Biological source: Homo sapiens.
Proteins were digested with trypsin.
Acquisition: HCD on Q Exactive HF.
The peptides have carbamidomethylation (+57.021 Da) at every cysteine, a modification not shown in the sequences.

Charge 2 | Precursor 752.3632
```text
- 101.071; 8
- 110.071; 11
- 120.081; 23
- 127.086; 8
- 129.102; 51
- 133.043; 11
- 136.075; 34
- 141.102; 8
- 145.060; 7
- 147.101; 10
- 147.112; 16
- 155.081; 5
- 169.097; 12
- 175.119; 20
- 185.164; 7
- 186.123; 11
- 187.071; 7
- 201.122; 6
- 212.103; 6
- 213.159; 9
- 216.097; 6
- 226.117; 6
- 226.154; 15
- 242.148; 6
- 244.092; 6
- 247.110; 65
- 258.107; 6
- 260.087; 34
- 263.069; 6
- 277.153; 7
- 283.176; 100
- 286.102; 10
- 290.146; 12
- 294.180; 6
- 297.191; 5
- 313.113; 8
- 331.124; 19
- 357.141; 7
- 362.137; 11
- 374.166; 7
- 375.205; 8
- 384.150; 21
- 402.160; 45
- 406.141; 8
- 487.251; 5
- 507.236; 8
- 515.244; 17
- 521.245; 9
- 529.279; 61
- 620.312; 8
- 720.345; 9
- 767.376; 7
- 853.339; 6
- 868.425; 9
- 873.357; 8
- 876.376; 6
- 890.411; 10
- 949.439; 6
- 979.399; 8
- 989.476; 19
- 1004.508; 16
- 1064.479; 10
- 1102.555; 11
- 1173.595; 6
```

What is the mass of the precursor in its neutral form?
First m/z − 1.00728, then × 2: 1502.712 Da.

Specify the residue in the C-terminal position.
Methionine (M).

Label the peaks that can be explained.
247.11 -> y(2) +PM | 375.21 -> y(3) +K | 529.28 -> y(5) +PG | 890.41 -> y(8) +DM(ox)V | 989.48 -> y(9) +V | 1102.56 -> y(10) +I | 1173.60 -> y(11) +A | 145.06 -> b(2) +SG | 260.09 -> b(3) +D | 331.12 -> b(4) +A | 402.16 -> b(5) +A | 515.24 -> b(6) +I | 876.38 -> b(9) +VDM(ox) | 313.11 -> b(4)-H2O | 384.15 -> b(5)-H2O | 374.17 -> a(5) | 487.25 -> a(6) | 244.09 -> GDA internal | 258.11 -> DAA internal | 283.18 -> PGK internal | 362.14 -> VDM(ox) internal

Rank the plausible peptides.
- SGDAAIVDM(ox)VPGKPM	0.99